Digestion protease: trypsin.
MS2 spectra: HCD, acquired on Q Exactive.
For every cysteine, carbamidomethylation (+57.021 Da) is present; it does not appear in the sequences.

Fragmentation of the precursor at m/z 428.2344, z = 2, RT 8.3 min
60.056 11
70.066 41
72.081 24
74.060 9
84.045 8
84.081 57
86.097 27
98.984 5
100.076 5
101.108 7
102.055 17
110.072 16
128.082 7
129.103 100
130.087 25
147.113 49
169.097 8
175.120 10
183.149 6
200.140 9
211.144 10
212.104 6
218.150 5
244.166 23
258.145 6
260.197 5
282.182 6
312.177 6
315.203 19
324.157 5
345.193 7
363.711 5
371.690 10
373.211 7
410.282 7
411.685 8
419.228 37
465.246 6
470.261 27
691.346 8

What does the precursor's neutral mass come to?
That works out to 854.454 Da: (m/z − 1.00728) × 2.

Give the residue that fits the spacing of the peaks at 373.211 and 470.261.
The difference is 97.050, which corresponds to proline (P), residue mass 97.053.

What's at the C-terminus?
K, that is, lysine.

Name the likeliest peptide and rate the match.
EGAKPPEK
Match confidence: 0.99
Close rivals: none in contention

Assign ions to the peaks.
129.103 is y1-H2O | 84.081 is immonium K-NH3 | 147.113 is y1 | 70.066 is immonium P | 419.228 is precursor-H2O^2+ | 470.261 is y4 | 130.087 is y1-NH3 | 102.055 is a1 | 84.045 is immonium E-H2O | 691.346 is b7-H2O | 101.108 is immonium K | 373.211 is y3 | 465.246 is b5-H2O | 258.145 is y2-H2O | 324.157 is internal-PPE | 363.711 is y7^2+

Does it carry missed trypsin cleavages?
None were missed.

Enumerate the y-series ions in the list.
y1, y3, y4 and y7.